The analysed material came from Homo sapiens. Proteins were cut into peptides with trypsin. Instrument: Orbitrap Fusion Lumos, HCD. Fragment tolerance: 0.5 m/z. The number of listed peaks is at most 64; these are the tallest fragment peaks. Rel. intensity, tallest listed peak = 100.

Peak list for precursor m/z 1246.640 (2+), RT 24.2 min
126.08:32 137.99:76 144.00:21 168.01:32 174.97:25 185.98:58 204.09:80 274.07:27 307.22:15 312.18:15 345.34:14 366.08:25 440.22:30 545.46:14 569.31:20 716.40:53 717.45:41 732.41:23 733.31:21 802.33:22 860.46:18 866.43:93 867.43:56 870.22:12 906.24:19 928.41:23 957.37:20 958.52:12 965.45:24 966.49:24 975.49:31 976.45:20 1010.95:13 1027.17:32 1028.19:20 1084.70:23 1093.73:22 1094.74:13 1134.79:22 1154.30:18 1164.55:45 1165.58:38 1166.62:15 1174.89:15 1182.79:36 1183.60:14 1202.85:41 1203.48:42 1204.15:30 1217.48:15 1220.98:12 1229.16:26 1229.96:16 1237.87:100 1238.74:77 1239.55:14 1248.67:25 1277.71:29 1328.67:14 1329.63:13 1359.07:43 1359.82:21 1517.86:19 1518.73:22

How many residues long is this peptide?
22 residues long.

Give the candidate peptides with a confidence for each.
KPVDEYKDCHLAQVPSHTVVAR, probability 99%

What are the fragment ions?
174.97 y1 +R, 345.34 y3 +VA, 545.46 y5 +TV, 866.43 y8 +PSH, 965.45 y9 +V, 1093.73 y10 +Q, 1164.55 y11 +A, 1277.71 y12 +L, 1517.86 y14 +CH, 1027.17 y18^2+, 1084.70 y19^2+ +D, 1182.79 y21^2+ +PV, 440.22 b4, 569.31 b5 +E, 732.41 b6 +Y, 860.46 b7 +K, 975.49 b8 +D, 1328.67 b11 +CHL, 307.22 b3-H2O, 957.37 b8-H2O, 1237.87 precursor-H2O^2+, 867.43 y8 13C, 976.45 b8 13C, 1094.74 y10 13C, 1165.58 y11 13C, 1329.63 b11 13C, 1518.73 y14 13C

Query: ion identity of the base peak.
The signal at m/z 1237.87 corresponds to precursor-H2O^2+, namely the whole peptide after loss of water.

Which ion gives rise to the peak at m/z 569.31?
The ion at m/z 569.31 is b5, corresponding to the first 5 residues (KPVDE), charge 1+.

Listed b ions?
b4, b5, b6, b7, b8 and b11.